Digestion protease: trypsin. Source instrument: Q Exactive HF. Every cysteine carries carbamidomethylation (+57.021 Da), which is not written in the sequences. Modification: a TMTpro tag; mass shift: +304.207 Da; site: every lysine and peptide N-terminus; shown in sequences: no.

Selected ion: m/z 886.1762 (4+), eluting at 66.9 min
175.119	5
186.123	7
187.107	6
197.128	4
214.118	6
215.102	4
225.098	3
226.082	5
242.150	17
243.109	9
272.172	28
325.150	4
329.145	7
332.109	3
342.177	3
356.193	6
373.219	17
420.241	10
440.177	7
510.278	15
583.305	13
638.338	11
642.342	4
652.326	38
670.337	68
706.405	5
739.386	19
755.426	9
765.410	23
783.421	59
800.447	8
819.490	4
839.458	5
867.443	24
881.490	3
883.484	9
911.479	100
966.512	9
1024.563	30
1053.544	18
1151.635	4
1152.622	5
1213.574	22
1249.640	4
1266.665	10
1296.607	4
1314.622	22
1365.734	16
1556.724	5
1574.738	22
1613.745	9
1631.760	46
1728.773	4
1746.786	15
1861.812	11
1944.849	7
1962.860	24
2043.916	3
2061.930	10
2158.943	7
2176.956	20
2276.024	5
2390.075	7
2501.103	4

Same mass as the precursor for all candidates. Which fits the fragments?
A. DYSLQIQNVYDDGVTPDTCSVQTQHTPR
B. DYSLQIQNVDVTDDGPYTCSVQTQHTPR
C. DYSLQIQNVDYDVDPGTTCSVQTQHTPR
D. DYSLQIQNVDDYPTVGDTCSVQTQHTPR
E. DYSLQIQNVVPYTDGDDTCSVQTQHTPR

Candidate B.

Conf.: very strong, 99%
Identified fragments: 175.119 = y1, 186.123 = NV-28 internal, 187.107 = SV internal, 214.118 = NV internal, 215.102 = VD internal, 242.150 = LQ internal, 243.109 = QN internal, 272.172 = y2, 329.145 = NVD internal, 332.109 = TDD internal, 342.177 = QNV internal, 356.193 = y3-17, 373.219 = y3, 420.241 = b1, 510.278 = y4, 583.305 = b2, 638.338 = y5, 642.342 = a3, 652.326 = b3-18, 670.337 = b3, 739.386 = y6, 755.426 = a4, 765.410 = b4-18, 783.421 = b4, 867.443 = y7, 883.484 = a5, 911.479 = b5, 966.512 = y8, 1024.563 = b6, 1053.544 = y9, 1152.622 = b7, 1213.574 = y10, 1249.640 = b8-17, 1266.665 = b8, 1296.607 = y11-18, 1314.622 = y11, 1365.734 = b9, 1556.724 = y13-18, 1574.738 = y13, 1613.745 = y14-18, 1631.760 = y14, 1728.773 = y15-18, 1746.786 = y15, 1861.812 = y16, 1944.849 = y17-18, 1962.860 = y17, 2043.916 = y18-18, 2061.930 = y18, 2158.943 = y19-18, 2176.956 = y19, 2276.024 = y20, 2390.075 = y21, 2501.103 = y22-17